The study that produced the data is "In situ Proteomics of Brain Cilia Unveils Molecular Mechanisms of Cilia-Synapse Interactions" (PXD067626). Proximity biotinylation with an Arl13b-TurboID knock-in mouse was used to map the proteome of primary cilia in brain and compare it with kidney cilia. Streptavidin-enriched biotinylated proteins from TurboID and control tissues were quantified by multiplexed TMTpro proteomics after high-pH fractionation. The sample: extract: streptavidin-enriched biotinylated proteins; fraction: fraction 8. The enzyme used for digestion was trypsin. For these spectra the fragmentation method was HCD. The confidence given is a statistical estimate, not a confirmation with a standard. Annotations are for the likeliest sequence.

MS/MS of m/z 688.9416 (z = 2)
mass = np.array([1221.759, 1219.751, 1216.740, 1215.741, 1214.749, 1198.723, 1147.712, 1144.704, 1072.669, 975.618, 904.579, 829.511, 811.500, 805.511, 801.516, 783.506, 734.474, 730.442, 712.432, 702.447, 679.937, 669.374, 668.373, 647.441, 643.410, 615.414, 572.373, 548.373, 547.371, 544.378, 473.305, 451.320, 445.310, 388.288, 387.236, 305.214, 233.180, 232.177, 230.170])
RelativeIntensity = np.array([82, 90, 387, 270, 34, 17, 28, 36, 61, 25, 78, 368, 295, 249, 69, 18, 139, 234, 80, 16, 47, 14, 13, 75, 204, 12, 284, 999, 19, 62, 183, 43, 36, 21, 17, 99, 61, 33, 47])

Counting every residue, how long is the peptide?
The peptide has 8 residues.

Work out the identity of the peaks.
305.214 intact tag, 445.310 a2, 451.320 y1, 473.305 b2, 544.378 a3, 548.373 y2, 572.373 b3, 615.414 a4, 643.410 b4, 647.441 y3, 679.937 precursor-H2O^2, 702.447 a5, 712.432 b5-H2O, 730.442 b5, 734.474 y4, 801.516 a6, 805.511 y5, 811.500 b6-H2O, 829.511 b6, 904.579 y6, 975.618 y7

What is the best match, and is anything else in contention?
1) [+304.2071]-PAVASVPK[+304.2071] | 0.99

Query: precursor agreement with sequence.
The calculated m/z equals 688.9415; accordingly, the error equals +0.2 ppm.